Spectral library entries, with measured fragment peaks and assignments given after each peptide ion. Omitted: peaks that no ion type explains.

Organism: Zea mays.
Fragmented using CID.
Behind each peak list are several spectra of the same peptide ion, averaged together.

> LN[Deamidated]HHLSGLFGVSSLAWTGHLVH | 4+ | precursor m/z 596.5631
920.461 (100) "y8+";
873.443 (87) "b8+";
760.362 (86) "b7+";
663.347 (85) "y6+";
849.426 (79) "y7+";
562.299 (62) "y5+";
845.453 (36) "a8+";
503.229 (32) "b4+";
616.312 (32) "b5+";
742.354 (28) "b7-H2O+";
604.307 (25) "y11++";
539.774 (24) "b10++ isotope";
539.272 (24) "b10++";
666.828 (24) "b13-H2O++";
460.736 (24) "y8++";
732.367 (21) "b14++";
682.348 (20) "y13++";
437.225 (20) "b8++";
703.341 (20) "b6+";
1077.536 (19) "b10+";
1120.571 (17) "y10+";
505.283 (17) "y4+";
517.276 (17) "y9++";
560.792 (16) "y10++";
380.684 (15) "b7++";
902.456 (11) "y8-H2O+"
Chance of being right: 0.99

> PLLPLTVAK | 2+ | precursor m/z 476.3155
628.393 (100) "y6+";
741.474 (47) "y7+";
854.562 (17) "y8+";
482.287 (14) "internal-PLTVA";
312.184 (11) "internal-PLT";
411.255 (9) "internal-PLTV";
418.262 (9) "y4+";
610.382 (8) "y6-H2O+";
635.395 (6) "b6+";
531.344 (6) "y5+";
419.259 (4) "y8-NH3++";
294.175 (4) "internal-PLT-H2O";
734.461 (4) "b7+"
Chance of being right: 0.99

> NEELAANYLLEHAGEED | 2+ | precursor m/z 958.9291
373.129 (100) "b3+";
486.212 (99) "b4+";
557.248 (92) "b5+";
899.361 (86) "y8+";
628.284 (65) "b6+";
786.279 (62) "y7+";
950.408 (59) "parent-NH3++";
1012.445 (56) "y9+";
657.237 (50) "y6+";
905.388 (50) "b8+";
1360.586 (46) "y12+";
1289.548 (39) "y11+";
742.326 (36) "b7+";
1018.474 (35) "b9+";
892.900 (33) "b16++ isotope";
1431.621 (32) "y13+";
1175.508 (32) "y10+";
949.910 (32) "parent-H2O++";
611.260 (29) "b6-NH3+";
888.362 (25) "b8-NH3+";
892.397 (25) "b16++";
540.224 (23) "b5-NH3+";
837.374 (22) "y15++";
827.877 (22) "b15++";
244.088 (21) "b2+";
725.304 (19) "b7-NH3+";
1001.446 (18) "b9-NH3+";
520.180 (16) "y5+"
Chance of being right: 0.99

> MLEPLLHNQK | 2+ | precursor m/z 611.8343
849.482 (100) "y7+";
978.524 (28) "y8+";
526.264 (24) "y4+";
639.348 (20) "y5+";
217.133 (19) "a2+";
425.243 (18) "y7++";
480.759 (17) "y8-H2O++";
960.514 (13) "y8-H2O+";
374.167 (12) "b3+";
752.430 (12) "y6+";
832.455 (11) "y7-NH3+";
245.127 (11) "b2+";
389.207 (8) "y3+";
703.377 (7) "internal-PLLHNQ";
1091.608 (6) "y9+";
704.372 (6) "internal-PLLHNQ isotope";
489.764 (6) "y8++";
575.320 (5) "internal-PLLHN";
461.279 (5) "internal-PLLH";
546.305 (4) "y9++";
509.238 (4) "y4-NH3+";
834.449 (4) "b7+";
622.320 (3) "y5-NH3+";
697.387 (3) "b6+";
584.304 (3) "b5+";
735.403 (2) "y6-NH3+";
416.731 (2) "y7-NH3++";
372.180 (2) "y3-NH3+";
471.216 (2) "b4+"
Chance of being right: 0.99

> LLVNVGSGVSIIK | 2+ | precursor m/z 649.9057
760.447 (100) "y8+";
973.556 (60) "y10+";
859.514 (38) "y9+";
1072.622 (36) "y11+";
703.427 (20) "y7+";
440.279 (18) "b4+";
616.389 (12) "y6+";
227.172 (12) "b2+";
460.307 (11) "y4+";
199.176 (11) "a2+";
539.349 (11) "b5+";
426.262 (8) "internal-LVNV";
617.401 (7) "y6+ isotope";
511.354 (7) "a5+";
1055.598 (5) "y11-NH3+";
1185.714 (4) "y12+"
Chance of being right: 0.99